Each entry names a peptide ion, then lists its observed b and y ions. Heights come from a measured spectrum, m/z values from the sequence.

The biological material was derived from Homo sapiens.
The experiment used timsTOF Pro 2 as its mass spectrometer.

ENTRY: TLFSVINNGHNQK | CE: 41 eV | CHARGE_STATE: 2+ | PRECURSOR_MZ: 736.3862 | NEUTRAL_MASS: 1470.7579
质荷比	相对强度 [%]	归属
215.14	65	b(2)
362.21	98	b(3)
389.21	71	y(3)
449.24	63	b(4)
548.31	30	b(5)
583.29	58	y(5)
661.39	50	b(6)
697.34	65	y(6)
775.43	69	b(7)
811.38	92	y(7)
889.48	33	b(8)
924.46	76	y(8)
1023.53	44	y(9)
1083.56	9	b(10)
1110.57	100	y(10)
1197.60	16	b(11)
1257.63	40	y(11)
1325.66	40	b(12)
END

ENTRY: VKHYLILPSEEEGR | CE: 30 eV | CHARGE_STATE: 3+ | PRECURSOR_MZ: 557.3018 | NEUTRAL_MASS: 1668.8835
质荷比	相对强度 [%]	归属
232.14	56	y(2)
361.18	34	y(3)
377.73	43	b(6)++
402.18	100	y(7)++
434.28	46	b(7)++
490.23	24	y(4)
528.29	25	b(4)
619.27	45	y(5)
641.38	29	b(5)
653.34	21	y(11)++
706.30	66	y(6)
754.46	53	b(6)
803.35	70	y(7)
867.55	47	b(7)
916.44	55	y(8)
1029.52	31	y(9)
END

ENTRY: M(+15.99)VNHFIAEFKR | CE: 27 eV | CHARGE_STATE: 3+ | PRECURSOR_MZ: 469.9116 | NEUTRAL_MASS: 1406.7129
质荷比	相对强度 [%]	归属
225.64	71	y(3)++
303.21	28	y(2)
325.68	43	y(5)++
361.15	30	b(3)
415.20	63	b(7)++
450.28	25	y(3)
498.21	50	b(4)
524.29	54	y(8)++
553.26	40	b(9)++
579.32	49	y(4)
581.31	40	y(9)++
630.85	61	y(10)++
645.28	37	b(5)
650.36	100	y(5)
758.37	23	b(6)
763.45	55	y(6)
829.40	31	b(7)
910.51	41	y(7)
END

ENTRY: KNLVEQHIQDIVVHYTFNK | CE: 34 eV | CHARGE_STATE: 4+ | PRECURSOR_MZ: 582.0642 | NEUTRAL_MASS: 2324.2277
质荷比	相对强度 [%]	归属
255.14	57	y(4)++
405.20	68	y(6)++
425.23	55	b(7)++
455.30	29	b(4)
481.77	54	b(8)++
504.27	39	y(8)++
509.27	39	y(4)
584.34	36	b(5)
603.32	97	b(10)++
659.86	58	b(11)++
672.34	34	y(5)
682.35	48	y(11)++
709.39	42	b(12)++
712.40	14	b(6)
807.43	32	y(13)++
809.39	74	y(6)
827.46	56	b(14)++
849.46	21	b(7)
871.45	54	y(14)++
908.46	100	y(7)
935.98	18	y(15)++
962.54	22	b(8)
985.51	58	y(16)++
1007.53	29	y(8)
1042.05	52	y(17)++
1120.61	18	y(9)
1205.63	37	b(10)
1363.70	26	y(11)
END

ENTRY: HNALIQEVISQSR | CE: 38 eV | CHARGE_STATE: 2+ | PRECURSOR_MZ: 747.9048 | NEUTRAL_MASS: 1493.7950
质荷比	相对强度 [%]	归属
252.11	64	b(2)
323.15	79	b(3)
390.21	64	y(3)
436.23	100	b(4)
477.24	6	y(4)
549.31	47	b(5)
590.33	30	y(5)
677.37	50	b(6)
689.39	32	y(6)
806.42	47	b(7)
818.44	61	y(7)
905.48	36	b(8)
946.50	81	y(8)
1018.57	62	b(9)
1059.58	76	y(9)
1172.66	8	y(10)
1243.70	40	y(11)
1357.74	62	y(12)
END

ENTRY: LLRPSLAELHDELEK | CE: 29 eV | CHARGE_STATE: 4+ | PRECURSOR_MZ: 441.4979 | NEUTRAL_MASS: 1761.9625
质荷比	相对强度 [%]	归属
376.24	71	b(7)++
383.28	44	b(3)
385.69	69	y(6)++
389.24	24	y(3)
480.33	58	b(4)
518.28	73	y(4)
565.84	84	b(10)++
567.36	63	b(5)
623.35	100	b(11)++
633.31	58	y(5)
770.37	48	y(6)
880.53	27	b(8)
1012.49	48	y(8)
1083.53	48	y(9)
END

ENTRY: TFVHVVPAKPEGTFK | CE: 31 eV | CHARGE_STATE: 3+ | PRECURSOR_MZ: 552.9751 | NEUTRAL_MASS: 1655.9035
质荷比	相对强度 [%]	归属
249.12	32	b(2)
294.18	42	y(2)
339.68	52	y(6)++
403.72	48	y(7)++
439.24	48	y(8)++
452.25	27	y(4)
485.25	36	b(4)
487.77	53	y(9)++
490.29	39	b(9)++
537.30	42	y(10)++
538.82	34	b(10)++
581.29	43	y(5)
584.32	28	b(5)
586.84	40	y(11)++
603.34	40	b(11)++
655.37	45	y(12)++
678.35	40	y(6)
682.37	24	b(13)++
683.39	100	b(6)
704.90	33	y(13)++
778.44	49	y(14)++
780.44	23	b(7)
806.44	66	y(7)
851.48	29	b(8)
877.48	27	y(8)
974.53	52	y(9)
1073.60	21	y(10)
1363.74	35	b(13)
END

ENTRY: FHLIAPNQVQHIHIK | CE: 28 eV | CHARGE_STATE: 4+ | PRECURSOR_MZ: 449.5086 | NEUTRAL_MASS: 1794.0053
质荷比	相对强度 [%]	归属
260.20	89	y(2)
285.13	95	b(2)
398.22	57	b(3)
510.34	62	y(4)
511.30	100	b(4)
582.34	59	b(5)
607.34	56	y(10)++
874.53	26	y(7)
1116.63	17	y(9)
END

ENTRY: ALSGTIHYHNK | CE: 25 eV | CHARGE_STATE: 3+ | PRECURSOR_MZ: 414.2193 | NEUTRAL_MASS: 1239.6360
质荷比	相对强度 [%]	归属
349.67	65	y(5)++
398.21	82	y(3)
456.74	18	y(7)++
485.25	73	y(8)++
528.76	100	y(9)++
561.28	82	y(4)
585.31	66	y(10)++
698.34	98	y(5)
811.42	44	y(6)
912.47	34	y(7)
969.49	60	y(8)
1056.52	50	y(9)
END

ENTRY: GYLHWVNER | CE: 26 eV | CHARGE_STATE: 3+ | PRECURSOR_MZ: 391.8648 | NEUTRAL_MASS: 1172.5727
质荷比	相对强度 [%]	归属
334.18	15	b(3)
418.20	13	y(3)
420.71	31	y(6)++
471.24	23	b(4)
500.24	22	b(8)++
517.27	11	y(4)
558.78	24	y(8)++
657.31	11	b(5)
703.35	100	y(5)
840.41	8	y(6)
953.50	10	y(7)
END